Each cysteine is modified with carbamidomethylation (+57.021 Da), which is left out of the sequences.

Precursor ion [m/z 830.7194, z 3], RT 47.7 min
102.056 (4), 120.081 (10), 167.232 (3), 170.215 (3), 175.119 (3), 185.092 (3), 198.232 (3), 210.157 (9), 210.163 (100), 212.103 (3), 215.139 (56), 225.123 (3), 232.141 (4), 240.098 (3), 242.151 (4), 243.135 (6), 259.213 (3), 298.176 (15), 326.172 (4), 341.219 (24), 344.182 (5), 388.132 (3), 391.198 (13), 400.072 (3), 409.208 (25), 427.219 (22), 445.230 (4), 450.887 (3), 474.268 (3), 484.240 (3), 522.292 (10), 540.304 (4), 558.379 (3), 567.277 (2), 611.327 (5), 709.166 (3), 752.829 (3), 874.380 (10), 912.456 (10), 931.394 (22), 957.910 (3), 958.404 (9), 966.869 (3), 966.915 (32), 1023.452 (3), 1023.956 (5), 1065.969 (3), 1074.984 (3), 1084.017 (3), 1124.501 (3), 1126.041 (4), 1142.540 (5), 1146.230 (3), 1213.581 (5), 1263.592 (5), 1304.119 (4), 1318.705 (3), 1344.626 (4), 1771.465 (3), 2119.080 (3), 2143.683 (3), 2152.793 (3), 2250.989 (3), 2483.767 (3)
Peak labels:
mz,ion
175.119,y1 +R
232.141,y2 +G
474.268,y4 +EL
611.327,y5 +H
912.456,y8 +SVD
1142.540,y10 +TE
1213.581,y11 +A
1344.626,y12 +M
752.829,y13^2+ +C
874.380,y15^2+ +N[Deamidated]Q
931.394,y16^2+ +N
966.915,y17^2+ +A
1023.452,y18^2+ +L
1124.501,y20^2+ +TT
243.135,b2 +EI
344.182,b3 +T
445.230,b4 +T
957.910,y17-18^2+
958.404,y17-17^2+
225.123,b2-18
326.172,b3-18
427.219,b4-18
540.304,b5-18
102.056,a1
215.139,a2
1023.956,y18^2+ 13C
Candidates:
- EITTLANN[Deamidated]QCMATESVDHELGR | tentative
- EITTLANNQ[Deamidated]CMATESVDHELGR | tentative
Too few site-determining ions to place the modification firmly.
Taxon: Homo sapiens
Observed mass: 2489.136 Da

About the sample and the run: Sample: Homo sapiens. Sample conditions: strain: U2OS; material: cells; extract: SUMO-modified peptides enriched; method: Q Exactive HF, fractionated; fraction: fraction 2. Digestion of the proteins employed trypsin. Peptides were fragmented with HCD.